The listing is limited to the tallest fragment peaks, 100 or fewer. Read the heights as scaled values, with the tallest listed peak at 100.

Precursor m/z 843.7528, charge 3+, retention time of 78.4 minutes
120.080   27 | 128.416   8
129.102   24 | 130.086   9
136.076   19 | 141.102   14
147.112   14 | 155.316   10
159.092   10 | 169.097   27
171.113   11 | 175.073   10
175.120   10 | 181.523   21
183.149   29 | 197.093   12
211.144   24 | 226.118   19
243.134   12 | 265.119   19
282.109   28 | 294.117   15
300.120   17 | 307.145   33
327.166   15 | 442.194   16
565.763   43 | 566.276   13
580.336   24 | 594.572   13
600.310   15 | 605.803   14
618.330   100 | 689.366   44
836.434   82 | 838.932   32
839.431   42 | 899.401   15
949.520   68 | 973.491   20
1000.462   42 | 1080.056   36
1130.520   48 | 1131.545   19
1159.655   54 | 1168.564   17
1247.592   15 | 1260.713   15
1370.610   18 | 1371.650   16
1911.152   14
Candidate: DSPAPQTDEKEATPILFAPTIC(cam)K
Assignment confidence: fairly high
Alternative assignments: n/a
Modified residues: carbamidomethylation on C22 | Molecular formula: C111H177N27O38S | Calculated mass: 2528.2469 Da | Intensity explained: 59% | Bonds covered: 10 of 22 | Source protein: Uncharacterized protein (TGME49_234230, S8EWV4) | Taxon: Toxoplasma gondii | Precursor neutral mass: 2528.237 Da
Identified fragments: 120.080 is imm. F | 129.102 is y1-H2O | 130.086 is y1-NH3 | 141.102 is PA-CO internal | 147.112 is y1 | 169.097 is PA internal | 175.073 is a2 | 183.149 is PI-CO internal | 211.144 is PI internal | 226.118 is PQ internal | 282.109 is b3-H2O | 300.120 is b3 | 307.145 is y2 | 327.166 is PQT internal | 442.194 is PQTD internal | 580.336 is y10^2 | 618.330 is y5 | 689.366 is y6 | 836.434 is y7 | 949.520 is y8 | 1080.056 is y19^2 | 1159.655 is y10 | 1260.713 is y11 | 1370.610 is b13

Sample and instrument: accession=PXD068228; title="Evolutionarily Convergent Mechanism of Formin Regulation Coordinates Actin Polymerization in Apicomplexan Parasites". Derived from Toxoplasma gondii ME49. Conditions of this sample: strain: ME49; extract: in-gel tryptic digest. For digestion, trypsin was used. MS instrument: Orbitrap Eclipse.